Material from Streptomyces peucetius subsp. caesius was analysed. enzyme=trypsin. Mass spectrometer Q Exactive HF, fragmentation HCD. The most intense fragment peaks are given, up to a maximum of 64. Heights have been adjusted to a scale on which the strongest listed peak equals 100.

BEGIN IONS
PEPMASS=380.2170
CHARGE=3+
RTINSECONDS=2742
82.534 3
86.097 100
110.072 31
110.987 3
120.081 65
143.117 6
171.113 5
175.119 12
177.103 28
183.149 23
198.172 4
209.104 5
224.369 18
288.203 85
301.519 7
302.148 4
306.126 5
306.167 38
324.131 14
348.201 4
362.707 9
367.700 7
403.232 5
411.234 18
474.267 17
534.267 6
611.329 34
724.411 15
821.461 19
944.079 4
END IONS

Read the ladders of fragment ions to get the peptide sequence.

For the precursor at m/z 380.2170 in charge state 3+, the neutral mass is 1137.629 Da.

The y ions, taken from the C-terminus, build up from water plus a proton (19.018):
y1 175.119: +156.101 = R
y2 288.203: +113.084 = L/I
y3 403.232: +115.029 = D
y4 474.267: +71.035 = A
y5 611.329: +137.062 = H
y6 724.411: +113.082 = L/I
y7 821.461: +97.050 = P
What remains between the final y ion and the whole peptide (MH+)? 317.18 = an unassigned stretch

Partial sequence: [317.18]PLHADLR. I and L are not distinguished.

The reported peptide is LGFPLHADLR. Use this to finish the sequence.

LGF weighs 317.174, for the gap of 317.18.
Total: 1137.629 Da calculated, 1137.629 Da from the precursor.

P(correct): 99%
Fragment assignments: 86.097: immonium L/I, 288.203: y2, 120.081: immonium F, 306.167: y5++, 611.329: y5, 110.072: immonium H, 821.461: y7, 411.234: y7++, 474.267: y4, 724.411: y6, 324.131: int HAD, 175.119: y1, 362.707: y6++, 534.267: int PLHAD, 143.117: a2, 403.232: y3, 171.113: b2, 209.104: int HA, 302.148: int GFP, 348.201: int PLH